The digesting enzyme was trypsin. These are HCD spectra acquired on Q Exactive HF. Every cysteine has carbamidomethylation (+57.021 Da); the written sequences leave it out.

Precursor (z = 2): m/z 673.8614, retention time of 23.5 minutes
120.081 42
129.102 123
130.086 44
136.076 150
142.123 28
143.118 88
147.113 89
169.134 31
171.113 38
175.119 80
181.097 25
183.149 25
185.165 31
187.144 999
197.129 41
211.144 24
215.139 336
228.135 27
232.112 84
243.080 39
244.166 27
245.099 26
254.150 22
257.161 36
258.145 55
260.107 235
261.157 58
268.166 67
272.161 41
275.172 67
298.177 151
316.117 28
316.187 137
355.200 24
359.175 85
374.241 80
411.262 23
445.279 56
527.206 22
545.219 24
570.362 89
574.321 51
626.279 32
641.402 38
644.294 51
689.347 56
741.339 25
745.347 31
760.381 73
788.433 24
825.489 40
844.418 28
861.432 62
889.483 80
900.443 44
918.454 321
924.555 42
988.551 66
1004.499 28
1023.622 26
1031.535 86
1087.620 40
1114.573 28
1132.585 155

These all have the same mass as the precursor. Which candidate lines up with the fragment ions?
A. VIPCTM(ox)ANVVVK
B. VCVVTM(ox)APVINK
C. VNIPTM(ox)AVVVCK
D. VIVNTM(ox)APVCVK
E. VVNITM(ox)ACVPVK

Candidate B.

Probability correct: 0.99
Peak identities: y1-H2O at 129.102; y1-NH3 at 130.086; y1 at 147.113; a2 at 232.112; b2 at 260.107; y2 at 261.157; b3 at 359.175; y3 at 374.241; y5 at 570.362; y6 at 641.402; y7 at 788.433; y8-CH4SO at 825.489; y8 at 889.483; y9-CH4SO at 924.555; y9 at 988.551; y10-CH4SO at 1023.622; y10 at 1087.620